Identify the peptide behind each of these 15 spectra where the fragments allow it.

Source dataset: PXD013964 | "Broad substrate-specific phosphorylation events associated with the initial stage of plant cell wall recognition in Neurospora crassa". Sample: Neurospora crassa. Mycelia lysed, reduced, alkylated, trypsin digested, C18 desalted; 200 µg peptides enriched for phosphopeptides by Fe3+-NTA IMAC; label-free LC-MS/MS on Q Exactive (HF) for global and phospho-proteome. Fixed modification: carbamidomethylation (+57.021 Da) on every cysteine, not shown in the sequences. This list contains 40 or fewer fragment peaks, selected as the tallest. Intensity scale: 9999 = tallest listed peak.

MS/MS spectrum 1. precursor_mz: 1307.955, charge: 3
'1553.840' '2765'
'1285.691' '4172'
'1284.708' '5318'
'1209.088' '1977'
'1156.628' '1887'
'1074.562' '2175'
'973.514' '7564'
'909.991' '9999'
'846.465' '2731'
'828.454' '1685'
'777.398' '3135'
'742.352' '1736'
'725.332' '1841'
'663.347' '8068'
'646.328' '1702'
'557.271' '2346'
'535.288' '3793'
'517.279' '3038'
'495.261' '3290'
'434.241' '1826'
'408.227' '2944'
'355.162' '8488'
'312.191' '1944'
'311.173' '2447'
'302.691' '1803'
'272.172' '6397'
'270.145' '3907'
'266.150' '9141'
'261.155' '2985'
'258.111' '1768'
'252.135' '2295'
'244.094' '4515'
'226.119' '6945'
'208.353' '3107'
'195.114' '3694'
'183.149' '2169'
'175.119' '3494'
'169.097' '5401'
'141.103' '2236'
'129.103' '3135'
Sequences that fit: unknown
Observed mass: 3920.843 Da

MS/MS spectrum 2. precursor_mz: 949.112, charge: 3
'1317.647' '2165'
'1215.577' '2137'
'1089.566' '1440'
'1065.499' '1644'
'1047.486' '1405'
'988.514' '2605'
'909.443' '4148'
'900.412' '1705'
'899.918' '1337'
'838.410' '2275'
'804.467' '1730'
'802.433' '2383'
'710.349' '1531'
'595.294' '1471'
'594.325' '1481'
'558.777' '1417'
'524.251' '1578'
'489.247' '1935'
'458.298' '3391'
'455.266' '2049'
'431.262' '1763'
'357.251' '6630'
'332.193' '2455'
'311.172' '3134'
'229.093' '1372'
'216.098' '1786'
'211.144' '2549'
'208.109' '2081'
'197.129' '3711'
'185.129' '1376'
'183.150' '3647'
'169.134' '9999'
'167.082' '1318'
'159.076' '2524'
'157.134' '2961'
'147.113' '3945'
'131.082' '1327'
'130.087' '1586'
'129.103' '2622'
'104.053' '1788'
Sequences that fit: no peptide assigned
Observed mass: 2844.314 Da

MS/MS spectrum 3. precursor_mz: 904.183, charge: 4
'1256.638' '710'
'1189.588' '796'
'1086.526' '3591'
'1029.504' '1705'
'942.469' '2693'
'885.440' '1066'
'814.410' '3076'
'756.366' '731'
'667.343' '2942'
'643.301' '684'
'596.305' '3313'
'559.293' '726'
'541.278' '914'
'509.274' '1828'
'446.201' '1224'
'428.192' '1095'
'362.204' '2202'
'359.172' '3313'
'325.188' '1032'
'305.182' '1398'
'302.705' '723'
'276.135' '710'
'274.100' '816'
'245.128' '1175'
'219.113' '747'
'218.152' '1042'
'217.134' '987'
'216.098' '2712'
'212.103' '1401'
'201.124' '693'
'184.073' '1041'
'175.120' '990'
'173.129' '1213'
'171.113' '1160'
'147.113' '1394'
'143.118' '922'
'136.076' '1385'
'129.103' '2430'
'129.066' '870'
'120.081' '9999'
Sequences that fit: no peptide assigned
Observed mass: 3612.703 Da

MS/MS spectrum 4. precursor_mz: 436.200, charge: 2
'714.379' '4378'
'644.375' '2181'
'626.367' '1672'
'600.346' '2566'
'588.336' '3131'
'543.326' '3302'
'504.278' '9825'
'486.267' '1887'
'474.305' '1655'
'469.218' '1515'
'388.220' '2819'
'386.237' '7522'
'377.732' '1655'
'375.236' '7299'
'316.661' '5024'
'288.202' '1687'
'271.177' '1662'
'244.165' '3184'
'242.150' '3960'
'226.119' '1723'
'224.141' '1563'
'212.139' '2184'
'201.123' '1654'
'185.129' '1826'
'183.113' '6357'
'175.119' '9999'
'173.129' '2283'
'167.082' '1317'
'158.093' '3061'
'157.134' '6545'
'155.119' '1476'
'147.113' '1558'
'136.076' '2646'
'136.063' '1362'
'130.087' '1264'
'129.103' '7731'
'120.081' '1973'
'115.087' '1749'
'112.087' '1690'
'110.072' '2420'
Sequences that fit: {"SS[+79.9663]LESLR": "65%", "S[+79.9663]SLESLR": "35%"}
Observed mass: 870.385 Da
Fragment annotation (top candidate):
ion	m/z
imm(R-NH3)	112.087
y1-NH3	158.093
y1	175.119
y2-NH3	271.177
y2	288.202
y3	375.236
y4-H2O	486.267
y4	504.278
y5-NH3	600.346

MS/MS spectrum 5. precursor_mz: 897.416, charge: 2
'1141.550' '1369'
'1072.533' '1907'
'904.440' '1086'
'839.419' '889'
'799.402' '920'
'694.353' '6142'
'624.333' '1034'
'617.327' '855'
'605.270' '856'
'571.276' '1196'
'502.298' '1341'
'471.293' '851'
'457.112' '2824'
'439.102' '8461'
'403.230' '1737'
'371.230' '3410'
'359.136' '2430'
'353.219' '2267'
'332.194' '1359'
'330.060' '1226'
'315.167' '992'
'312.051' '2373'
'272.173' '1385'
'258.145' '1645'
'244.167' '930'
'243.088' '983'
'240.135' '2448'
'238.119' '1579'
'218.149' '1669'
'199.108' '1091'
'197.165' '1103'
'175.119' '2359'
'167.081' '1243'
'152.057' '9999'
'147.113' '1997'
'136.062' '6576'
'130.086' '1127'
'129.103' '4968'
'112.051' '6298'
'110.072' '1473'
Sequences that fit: {"KELPSS[+79.9663]PAATDDVANAK": "90%", "KELPS[+79.9663]SPAATDDVANAK": "5%"}
Bond coverage: 10 of 16; Observed mass: 1792.817 Da
Fragment annotation (top candidate):
ion	m/z
y1-H2O	129.103
y1-NH3	130.086
y1	147.113
y2	218.149
b2-H2O	240.135
b2	258.145
y3-NH3	315.167
y3	332.194
b3-H2O	353.219
b3	371.230
y4	403.230
y5	502.298
y12-H3PO4^2	571.276
y6	617.327
b6-H3PO4	624.333
y9	904.440
y11	1072.533
y12-H3PO4	1141.550

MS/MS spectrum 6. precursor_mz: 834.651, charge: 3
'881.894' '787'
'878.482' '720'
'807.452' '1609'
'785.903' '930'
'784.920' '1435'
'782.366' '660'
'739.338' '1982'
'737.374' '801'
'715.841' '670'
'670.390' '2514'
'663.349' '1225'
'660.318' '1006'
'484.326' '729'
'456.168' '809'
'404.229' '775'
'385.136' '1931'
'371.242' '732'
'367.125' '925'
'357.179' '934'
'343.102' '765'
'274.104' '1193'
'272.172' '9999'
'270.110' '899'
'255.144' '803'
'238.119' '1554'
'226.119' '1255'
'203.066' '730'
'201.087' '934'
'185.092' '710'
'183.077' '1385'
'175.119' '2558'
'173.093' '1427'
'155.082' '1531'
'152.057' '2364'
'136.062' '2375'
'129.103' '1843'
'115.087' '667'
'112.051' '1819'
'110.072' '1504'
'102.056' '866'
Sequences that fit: {"EASDAAT[+79.9663]DDET[+79.9663]DDQAHGELVPR": "45%", "EAS[+79.9663]DAATDDET[+79.9663]DDQAHGELVPR": "40%"}
Observed mass: 2500.931 Da
Fragment annotation (top candidate):
ion	m/z
a1	102.056
imm(H)	110.072
a2	173.093
y1	175.119
b2-H2O	183.077
b2	201.087
internal-SD	203.066
y2-NH3	255.144
b3-H2O	270.110
y2	272.172
internal-ASD	274.104
y3	371.242
b4-H2O	385.136
y7^2	404.229
b5-H2O	456.168
y4	484.326
y12-H3PO4^2	660.318
y6	670.390
y14-H3PO4^2	782.366
y7	807.452
y8	878.482

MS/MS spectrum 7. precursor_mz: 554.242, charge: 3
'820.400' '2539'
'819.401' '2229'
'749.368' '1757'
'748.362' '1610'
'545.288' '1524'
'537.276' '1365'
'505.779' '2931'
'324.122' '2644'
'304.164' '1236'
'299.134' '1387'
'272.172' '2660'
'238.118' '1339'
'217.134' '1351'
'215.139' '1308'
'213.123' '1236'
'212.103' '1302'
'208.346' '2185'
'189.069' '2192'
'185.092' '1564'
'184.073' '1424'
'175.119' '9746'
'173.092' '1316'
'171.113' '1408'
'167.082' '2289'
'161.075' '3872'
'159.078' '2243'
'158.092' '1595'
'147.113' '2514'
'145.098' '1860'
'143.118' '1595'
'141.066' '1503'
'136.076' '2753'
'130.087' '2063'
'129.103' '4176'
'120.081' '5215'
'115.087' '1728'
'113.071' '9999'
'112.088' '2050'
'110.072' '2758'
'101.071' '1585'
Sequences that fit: no reliable match
Observed mass: 1659.704 Da

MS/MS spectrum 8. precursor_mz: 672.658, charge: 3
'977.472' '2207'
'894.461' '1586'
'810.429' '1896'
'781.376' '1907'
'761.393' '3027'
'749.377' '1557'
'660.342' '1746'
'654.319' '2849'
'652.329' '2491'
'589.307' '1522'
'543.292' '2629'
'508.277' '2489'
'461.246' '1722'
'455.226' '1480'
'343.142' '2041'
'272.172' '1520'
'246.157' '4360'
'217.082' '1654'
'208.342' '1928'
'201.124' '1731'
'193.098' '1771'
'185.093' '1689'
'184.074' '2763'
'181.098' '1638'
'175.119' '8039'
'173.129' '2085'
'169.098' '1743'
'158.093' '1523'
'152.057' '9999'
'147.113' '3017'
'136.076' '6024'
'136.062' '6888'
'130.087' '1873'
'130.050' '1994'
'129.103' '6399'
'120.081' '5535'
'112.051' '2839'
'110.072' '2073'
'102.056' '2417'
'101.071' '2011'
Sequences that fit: none found
Observed mass: 2014.952 Da

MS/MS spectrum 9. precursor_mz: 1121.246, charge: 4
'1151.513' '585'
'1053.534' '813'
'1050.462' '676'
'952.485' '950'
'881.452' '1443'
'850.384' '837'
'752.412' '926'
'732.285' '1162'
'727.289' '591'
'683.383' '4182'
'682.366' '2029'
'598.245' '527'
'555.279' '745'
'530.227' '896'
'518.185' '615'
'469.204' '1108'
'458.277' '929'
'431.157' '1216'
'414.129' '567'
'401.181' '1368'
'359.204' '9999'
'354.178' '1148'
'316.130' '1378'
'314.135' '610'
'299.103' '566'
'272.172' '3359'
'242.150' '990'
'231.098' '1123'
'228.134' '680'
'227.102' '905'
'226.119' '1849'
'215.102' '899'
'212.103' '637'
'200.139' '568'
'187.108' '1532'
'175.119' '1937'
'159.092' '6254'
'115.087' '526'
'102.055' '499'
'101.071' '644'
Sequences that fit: unknown
Observed mass: 4480.955 Da

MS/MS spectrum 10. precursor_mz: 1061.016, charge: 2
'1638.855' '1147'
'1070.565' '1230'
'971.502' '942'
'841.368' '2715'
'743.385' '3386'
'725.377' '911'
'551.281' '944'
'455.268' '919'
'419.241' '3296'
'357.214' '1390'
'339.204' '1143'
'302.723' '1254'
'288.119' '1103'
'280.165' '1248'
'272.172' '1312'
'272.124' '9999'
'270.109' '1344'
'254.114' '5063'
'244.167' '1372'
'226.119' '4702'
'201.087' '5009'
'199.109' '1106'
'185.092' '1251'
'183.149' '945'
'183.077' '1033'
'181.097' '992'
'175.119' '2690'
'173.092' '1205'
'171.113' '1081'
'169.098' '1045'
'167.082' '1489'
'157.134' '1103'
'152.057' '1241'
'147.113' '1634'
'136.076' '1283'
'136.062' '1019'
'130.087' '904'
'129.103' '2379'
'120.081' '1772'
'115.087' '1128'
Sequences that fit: no reliable match
Observed mass: 2120.017 Da

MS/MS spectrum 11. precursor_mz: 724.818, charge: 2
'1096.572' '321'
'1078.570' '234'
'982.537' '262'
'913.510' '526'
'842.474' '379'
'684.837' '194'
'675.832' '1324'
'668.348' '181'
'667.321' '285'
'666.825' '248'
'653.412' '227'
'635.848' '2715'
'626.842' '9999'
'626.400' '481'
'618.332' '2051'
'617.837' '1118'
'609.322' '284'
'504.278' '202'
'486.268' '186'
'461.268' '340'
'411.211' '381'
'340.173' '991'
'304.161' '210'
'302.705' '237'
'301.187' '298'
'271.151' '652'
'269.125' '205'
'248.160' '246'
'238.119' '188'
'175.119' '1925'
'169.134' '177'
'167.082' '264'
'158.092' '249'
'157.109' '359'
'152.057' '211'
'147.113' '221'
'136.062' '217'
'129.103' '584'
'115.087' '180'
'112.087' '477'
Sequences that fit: {"RNS[+79.9663]AGSIVS[+79.9663]IER": "90%", "RNS[+79.9663]AGS[+79.9663]IVSIER": "10%"}
Bond coverage: 3 of 11; Observed mass: 1447.621 Da
Fragment annotation (top candidate):
ion	m/z
imm(R-NH3)	112.087
y1-H2O	157.109
y1-NH3	158.092
y1	175.119
b2	271.151
y2	304.161
b3-H3PO4	340.173
b4-H3PO4	411.211
y4-H3PO4	486.268
b7-H3PO4	668.348
precursor-H3PO4^2	675.832
y8-H3PO4	842.474
y9-H3PO4	913.510

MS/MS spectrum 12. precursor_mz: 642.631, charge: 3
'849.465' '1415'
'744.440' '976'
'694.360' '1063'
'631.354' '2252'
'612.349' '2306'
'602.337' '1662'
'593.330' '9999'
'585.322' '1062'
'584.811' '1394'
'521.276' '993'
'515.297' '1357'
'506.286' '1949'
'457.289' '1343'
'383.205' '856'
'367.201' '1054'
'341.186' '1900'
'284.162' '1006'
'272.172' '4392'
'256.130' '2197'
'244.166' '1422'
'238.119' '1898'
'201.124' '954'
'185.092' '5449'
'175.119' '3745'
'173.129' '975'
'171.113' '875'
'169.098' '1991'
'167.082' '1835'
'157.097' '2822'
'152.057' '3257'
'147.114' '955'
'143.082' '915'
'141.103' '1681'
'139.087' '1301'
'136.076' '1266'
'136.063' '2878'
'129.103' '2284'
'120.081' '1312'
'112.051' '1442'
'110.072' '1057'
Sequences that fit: unidentified
Observed mass: 1924.871 Da

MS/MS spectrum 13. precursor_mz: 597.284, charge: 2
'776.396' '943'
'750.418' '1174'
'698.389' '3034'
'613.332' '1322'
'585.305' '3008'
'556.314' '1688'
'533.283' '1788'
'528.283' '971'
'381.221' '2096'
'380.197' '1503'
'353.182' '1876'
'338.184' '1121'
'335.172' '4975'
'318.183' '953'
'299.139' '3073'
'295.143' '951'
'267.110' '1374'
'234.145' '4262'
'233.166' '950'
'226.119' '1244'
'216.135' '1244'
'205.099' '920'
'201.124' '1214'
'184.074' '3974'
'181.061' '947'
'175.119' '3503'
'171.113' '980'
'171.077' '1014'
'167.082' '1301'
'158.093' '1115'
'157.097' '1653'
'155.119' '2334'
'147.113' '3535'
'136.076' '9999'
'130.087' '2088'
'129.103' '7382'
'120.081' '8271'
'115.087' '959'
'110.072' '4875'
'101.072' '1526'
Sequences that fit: {"QS[+79.9663]SILGFFSK": "55%", "QSS[+79.9663]ILGFFSK": "40%"}
Observed mass: 1192.553 Da
Fragment annotation (top candidate):
ion	m/z
a1	101.072
imm(F)	120.081
y1-H2O	129.103
y1-NH3	130.087
y1	147.113
y2-H2O	216.135
y2	234.145
internal-LGF	318.183
y4	528.283
y5	585.305
y6	698.389

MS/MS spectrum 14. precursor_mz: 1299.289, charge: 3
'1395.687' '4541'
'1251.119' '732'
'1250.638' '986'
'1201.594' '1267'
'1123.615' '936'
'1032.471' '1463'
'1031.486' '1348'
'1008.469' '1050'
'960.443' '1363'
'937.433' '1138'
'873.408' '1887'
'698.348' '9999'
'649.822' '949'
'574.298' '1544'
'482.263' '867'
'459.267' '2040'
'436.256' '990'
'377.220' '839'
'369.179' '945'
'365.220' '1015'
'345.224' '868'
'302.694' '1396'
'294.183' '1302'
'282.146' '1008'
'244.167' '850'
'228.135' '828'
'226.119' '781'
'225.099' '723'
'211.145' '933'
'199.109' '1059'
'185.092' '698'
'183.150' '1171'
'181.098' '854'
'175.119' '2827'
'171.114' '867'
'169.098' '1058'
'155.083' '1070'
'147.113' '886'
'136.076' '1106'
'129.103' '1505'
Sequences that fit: unknown
Observed mass: 3894.845 Da

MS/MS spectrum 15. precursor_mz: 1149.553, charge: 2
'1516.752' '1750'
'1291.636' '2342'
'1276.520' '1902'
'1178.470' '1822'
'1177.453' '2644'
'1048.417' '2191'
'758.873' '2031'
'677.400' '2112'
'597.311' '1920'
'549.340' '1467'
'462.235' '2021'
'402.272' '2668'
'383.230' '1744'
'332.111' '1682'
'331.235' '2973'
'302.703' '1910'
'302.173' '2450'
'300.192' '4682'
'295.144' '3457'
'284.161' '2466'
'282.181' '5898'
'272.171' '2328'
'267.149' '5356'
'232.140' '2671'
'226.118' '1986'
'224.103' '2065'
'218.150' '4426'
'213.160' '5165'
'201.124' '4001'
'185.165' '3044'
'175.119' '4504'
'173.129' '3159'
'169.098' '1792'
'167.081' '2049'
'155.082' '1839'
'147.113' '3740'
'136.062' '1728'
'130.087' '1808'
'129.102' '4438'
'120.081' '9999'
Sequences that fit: unidentified
Observed mass: 2297.091 Da